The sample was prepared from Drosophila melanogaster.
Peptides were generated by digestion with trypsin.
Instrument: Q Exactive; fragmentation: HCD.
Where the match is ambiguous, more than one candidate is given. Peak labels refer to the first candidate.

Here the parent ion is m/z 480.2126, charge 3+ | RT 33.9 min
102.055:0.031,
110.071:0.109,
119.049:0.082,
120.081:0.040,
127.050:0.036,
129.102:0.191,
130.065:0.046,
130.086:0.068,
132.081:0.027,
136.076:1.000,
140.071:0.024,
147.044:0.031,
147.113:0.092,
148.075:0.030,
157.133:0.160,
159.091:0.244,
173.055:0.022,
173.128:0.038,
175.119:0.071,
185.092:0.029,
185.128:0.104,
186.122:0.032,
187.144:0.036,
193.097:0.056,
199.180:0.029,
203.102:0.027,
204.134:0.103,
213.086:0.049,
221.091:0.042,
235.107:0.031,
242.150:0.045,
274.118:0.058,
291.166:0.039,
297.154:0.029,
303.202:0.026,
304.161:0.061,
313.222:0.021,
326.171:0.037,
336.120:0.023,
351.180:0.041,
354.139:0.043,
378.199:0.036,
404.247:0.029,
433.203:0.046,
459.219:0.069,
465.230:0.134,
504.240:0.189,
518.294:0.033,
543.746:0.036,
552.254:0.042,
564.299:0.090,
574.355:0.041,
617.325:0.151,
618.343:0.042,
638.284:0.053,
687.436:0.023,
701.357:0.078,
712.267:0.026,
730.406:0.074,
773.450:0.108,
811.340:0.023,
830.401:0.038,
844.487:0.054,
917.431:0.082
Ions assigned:
- E immonium, 102.055
- H immonium, 110.071
- y1-H2O, 129.102
- y1-NH3, 130.086
- Y immonium, 136.076
- y1, 147.113
- W immonium, 159.091
- internal-GD, 173.055
- y2-H2O, 186.122
- a2, 193.097
- y2, 204.134
- b2, 221.091
- internal-WS, 274.118
- y3, 291.166
- b3, 336.120
- y7 2+, 351.180
- internal-SEH, 354.139
- y4, 378.199
- y9 2+, 459.219
- y5, 465.230
- y10-NH3 2+, 543.746
- y10 2+, 552.254
- y6, 564.299
- y12 2+, 638.284
- y7, 701.357
- y8, 830.401
- y9, 917.431
Suggested sequence: YGDWSEHVSSSGK (prob. 0.99)
Chemical formula: C62H87N17O23; Cleavages seen: 12 of 12; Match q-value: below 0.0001; From protein: WW domain-containing adapter protein with coiled-coil homolog (wcy, Q9VX88)